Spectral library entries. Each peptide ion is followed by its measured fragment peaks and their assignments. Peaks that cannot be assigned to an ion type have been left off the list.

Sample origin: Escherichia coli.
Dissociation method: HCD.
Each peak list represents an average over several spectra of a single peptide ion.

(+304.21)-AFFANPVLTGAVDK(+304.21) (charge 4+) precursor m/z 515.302
305.21[3233] whole tag
376.25[7943] b1+
451.32[10000] y1+
523.32[7634] b2+
566.35[9227] y2+
670.39[5394] b3+
741.43[3807] b4+
855.47[8515] b5+
P(correct): 0.99

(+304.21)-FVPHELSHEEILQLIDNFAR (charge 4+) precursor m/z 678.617
101.07[3401] immonium Q
102.06[3616] immonium E
110.07[10000] immonium H
175.12[4067] y1+
197.13[1054] internal VP
230.08[1037] internal DN
235.12[1440] internal PH
242.15[1366] internal LQ
259.10[3037] internal EE
305.21[2334] whole tag
424.29[995] a1+
452.28[5264] b1+
457.76[1479] b5++
460.91[2661] b9+++
503.93[6016] b10+++
507.27[5854] y4+
551.35[5708] b2+
557.82[1287] b7++
622.30[4663] y5+
626.35[1126] b8++
690.87[2050] b9++
735.39[4653] y6+
755.39[5679] b10++
811.93[1836] b11++
848.47[4187] y7+
959.51[1776] y8-NH3+
976.54[2152] y8+
977.53[1467] y8+ isotope
1089.61[970] y9+
P(correct): 0.99

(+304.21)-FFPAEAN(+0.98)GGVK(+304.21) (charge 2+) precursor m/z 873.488
129.10[304] internal GV-CO
141.10[1475] internal PA-CO
157.10[812] internal GV
169.10[753] internal PA
298.14[834] internal PAE
305.21[3132] whole tag
369.18[617] internal PAEA
424.28[2389] a1+
451.32[4370] y1+
452.28[10000] b1+
484.20[294] internal PAEAN(+0.98)
550.39[476] y2+
571.35[2947] a2+
599.35[5059] b2+
607.41[638] y3+
664.43[4375] y4+
767.43[472] b4+
779.46[1896] y5+
850.49[970] y6+
896.48[1097] b5+
967.52[859] b6+
979.53[382] y7+
1050.57[331] y8+
1082.55[985] b7+
1147.63[2827] y9+
1196.59[428] b9+
1294.69[1304] y10+
P(correct): 0.99

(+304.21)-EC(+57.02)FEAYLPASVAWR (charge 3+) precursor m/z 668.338
102.06[1699] immonium E
133.04[580] immonium C(cam)
136.08[10000] immonium Y
141.10[2280] internal PA-CO
158.09[508] y1-NH3+
159.09[864] immonium W
169.10[1656] internal PA
175.12[2369] y1+
238.12[719] internal PAS-H2O
256.13[1105] internal PAS
277.12[602] internal FE
305.21[839] whole tag
344.17[554] y2-NH3+
355.20[344] internal PASV
393.72[828] y7++
415.21[384] y3-NH3+
432.24[576] y3+
434.26[2317] b1+
531.31[395] y4+
566.29[465] a2+
594.29[1942] b2+
618.34[1584] y5+
619.34[591] y5+ isotope
689.38[1533] y6+
713.37[466] a3+
741.36[1232] b3+
769.41[374] y7-NH3+
786.43[8477] y7+
842.40[476] a4+
870.40[3159] b4+
899.51[661] y8+
913.45[605] a5+
941.44[4592] b5+
1062.58[518] y9+
1076.50[630] a6+
1104.50[1395] b6+
P(correct): 0.99

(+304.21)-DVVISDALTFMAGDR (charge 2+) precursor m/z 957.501
104.05[893] immonium M
158.09[1100] y1-NH3+
175.12[9082] y1+
305.21[2576] whole tag
420.24[10000] b1+
519.31[3447] b2+
618.38[3125] b3+
933.52[841] b6+
981.49[3083] y9+
1004.55[842] b7+
1183.55[2090] y11+
1296.64[1965] y12+
1395.71[2229] y13+
1494.77[1858] y14+
P(correct): 0.99